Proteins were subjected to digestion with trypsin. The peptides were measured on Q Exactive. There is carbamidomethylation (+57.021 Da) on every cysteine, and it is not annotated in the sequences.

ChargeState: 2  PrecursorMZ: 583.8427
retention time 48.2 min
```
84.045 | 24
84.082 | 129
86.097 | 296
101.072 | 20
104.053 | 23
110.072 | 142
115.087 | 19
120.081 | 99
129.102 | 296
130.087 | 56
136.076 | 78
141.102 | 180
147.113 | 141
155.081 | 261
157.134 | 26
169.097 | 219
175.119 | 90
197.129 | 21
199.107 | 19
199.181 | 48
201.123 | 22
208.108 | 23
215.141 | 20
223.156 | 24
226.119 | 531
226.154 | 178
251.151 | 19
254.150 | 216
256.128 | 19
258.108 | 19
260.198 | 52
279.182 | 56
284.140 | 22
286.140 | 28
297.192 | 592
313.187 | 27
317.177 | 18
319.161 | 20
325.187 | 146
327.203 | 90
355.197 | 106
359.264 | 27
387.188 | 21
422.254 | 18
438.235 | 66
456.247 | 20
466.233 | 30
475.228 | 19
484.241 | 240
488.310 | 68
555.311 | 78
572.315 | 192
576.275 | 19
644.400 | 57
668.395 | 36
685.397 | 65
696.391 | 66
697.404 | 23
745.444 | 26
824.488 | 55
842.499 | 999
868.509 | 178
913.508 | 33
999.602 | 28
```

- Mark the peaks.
  y1 = 147.11 | y2 = 260.20 | y3 = 359.26 | y4 = 488.31 | y6 = 644.40 | y7 = 745.44 | y8 = 842.50 | b2 = 169.10 | b3 = 226.12 | b4 = 325.19 | y1-H2O = 129.10 | y1-NH3 = 130.09 | y8-H2O = 824.49 | b3-H2O = 208.11 | a2 = 141.10 | a4 = 297.19 | int(PG) = 155.08 | int(VP) = 197.13 | int(PT) = 199.11 | int(PGV) = 254.15 | int(PTG) = 256.13 | int(GVE) = 286.14 | int(GVPT) = 355.20 | int(TGVE) = 387.19 | int(PTGVE) = 484.24 | immonium E-H2O = 84.05 | immonium K-NH3 = 84.08 | immonium L/I = 86.10

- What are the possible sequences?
  APGVPTGVEVLK (99%)